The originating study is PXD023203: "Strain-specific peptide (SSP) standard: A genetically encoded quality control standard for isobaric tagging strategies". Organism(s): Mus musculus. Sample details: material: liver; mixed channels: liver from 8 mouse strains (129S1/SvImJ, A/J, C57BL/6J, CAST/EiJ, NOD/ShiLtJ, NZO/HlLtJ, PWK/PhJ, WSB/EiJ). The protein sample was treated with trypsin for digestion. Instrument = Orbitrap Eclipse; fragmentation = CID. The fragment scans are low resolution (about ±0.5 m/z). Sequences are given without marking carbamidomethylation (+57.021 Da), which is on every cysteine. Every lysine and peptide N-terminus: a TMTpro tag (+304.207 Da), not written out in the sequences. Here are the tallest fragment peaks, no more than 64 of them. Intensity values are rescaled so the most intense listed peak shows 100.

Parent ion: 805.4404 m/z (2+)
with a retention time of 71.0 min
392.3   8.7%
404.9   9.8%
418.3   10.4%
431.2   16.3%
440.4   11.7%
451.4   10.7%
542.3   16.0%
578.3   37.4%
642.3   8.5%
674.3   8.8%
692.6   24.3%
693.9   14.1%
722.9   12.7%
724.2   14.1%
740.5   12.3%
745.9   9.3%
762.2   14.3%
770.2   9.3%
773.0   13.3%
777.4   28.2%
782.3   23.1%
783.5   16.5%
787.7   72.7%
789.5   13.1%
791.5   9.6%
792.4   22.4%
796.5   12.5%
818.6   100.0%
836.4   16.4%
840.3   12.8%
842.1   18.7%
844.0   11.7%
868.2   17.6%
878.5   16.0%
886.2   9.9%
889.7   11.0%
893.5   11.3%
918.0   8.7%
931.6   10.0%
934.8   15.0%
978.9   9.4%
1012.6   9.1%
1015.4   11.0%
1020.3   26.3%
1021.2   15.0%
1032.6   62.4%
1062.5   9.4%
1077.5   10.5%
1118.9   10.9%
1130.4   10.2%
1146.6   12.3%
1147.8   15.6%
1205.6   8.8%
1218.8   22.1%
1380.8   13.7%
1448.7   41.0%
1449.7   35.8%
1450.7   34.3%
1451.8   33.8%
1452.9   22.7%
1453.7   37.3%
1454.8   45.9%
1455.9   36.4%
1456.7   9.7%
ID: SADVDSVVSGTLR
Confidence in the match: 99%
Theoretical neutral mass: 1608.8644 Da | Explained intensity: 21% | Cleavages seen: 4 of 12 | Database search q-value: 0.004 | From protein: Delta-1-pyrroline-5-carboxylate dehydrogenase, mitochondrial (Aldh4a1, Q8CHT0) | Species: Mus musculus | Measured neutral mass: 1608.866 Da
Fragment ions:
m/z 818.6: y8
m/z 1032.6: y10 +VD
m/z 1147.8: y11 +D
m/z 392.3: b1 +S
m/z 578.3: b3 +AD
m/z 792.4: b5 +VD
m/z 1146.6: b9-H2O
m/z 796.5: precursor-H2O(2+)